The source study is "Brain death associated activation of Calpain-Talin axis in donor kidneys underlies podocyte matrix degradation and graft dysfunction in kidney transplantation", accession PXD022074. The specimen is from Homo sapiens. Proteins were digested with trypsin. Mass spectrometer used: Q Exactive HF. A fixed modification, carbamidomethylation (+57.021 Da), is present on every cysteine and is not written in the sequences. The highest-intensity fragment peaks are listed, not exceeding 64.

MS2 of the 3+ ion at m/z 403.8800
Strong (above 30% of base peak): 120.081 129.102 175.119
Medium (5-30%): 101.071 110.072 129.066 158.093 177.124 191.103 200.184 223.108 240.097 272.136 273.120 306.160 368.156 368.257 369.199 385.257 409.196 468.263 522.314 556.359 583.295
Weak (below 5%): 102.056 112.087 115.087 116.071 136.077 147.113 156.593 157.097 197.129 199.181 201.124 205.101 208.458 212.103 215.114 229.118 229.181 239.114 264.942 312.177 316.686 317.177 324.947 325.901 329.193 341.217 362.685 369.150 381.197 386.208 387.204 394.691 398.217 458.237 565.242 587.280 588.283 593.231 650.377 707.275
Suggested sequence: QQELKDVGHR
How sure: 90%
Could also be: none found
Modifications: none | Chemical formula: C50H84N18O17 | Calculated mass: 1208.6262 Da | Precursor mass error: -6.6 ppm | Bonds covered: 5 of 9 | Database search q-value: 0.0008 | Protein: Catenin alpha-1 (CTNNA1, P35221) | Taxon: Homo sapiens | Measured neutral mass: 1208.618 Da
What each peak is: 175.119: y1; 312.177: y2; 156.593: y2^2+; 369.199: y3; 468.263: y4; 583.295: y5; 158.093: y1-NH3; 239.114: b2-H2O; 240.097: b2-NH3; 368.156: b3-H2O; 362.685: b6-H2O^2+; 101.071: a1; 102.056: immonium E; 110.072: immonium H; 112.087: immonium R-NH3